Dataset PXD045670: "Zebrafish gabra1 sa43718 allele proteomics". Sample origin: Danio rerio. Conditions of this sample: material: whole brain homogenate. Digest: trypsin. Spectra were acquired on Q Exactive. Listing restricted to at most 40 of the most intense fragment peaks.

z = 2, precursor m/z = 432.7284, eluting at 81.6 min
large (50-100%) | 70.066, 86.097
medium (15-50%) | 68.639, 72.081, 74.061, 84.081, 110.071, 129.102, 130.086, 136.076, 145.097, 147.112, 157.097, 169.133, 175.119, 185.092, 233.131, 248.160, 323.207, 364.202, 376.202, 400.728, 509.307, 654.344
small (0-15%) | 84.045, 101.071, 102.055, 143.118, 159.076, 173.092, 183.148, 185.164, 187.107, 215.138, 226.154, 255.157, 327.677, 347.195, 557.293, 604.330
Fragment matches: 147.112: y1 | 248.160: y2 | 604.330: y6 | 129.102: y1-H2O | 130.086: y1-NH3 | 654.344: b7-CH4SO | 233.131: a2 | 400.728: precursor-CH4SO++ | 72.081: immonium V | 74.061: immonium T | 84.045: immonium E-H2O | 84.081: immonium K-NH3 | 86.097: immonium L/I | 102.055: immonium E
Proposed sequence: M[+15.9949]LGEAVTK (high)
Source protein: Prohibitin (phb2b, F1R9C6); Position in protein: 245-252; Protein's organism: Danio rerio; Neutral mass: 863.442 Da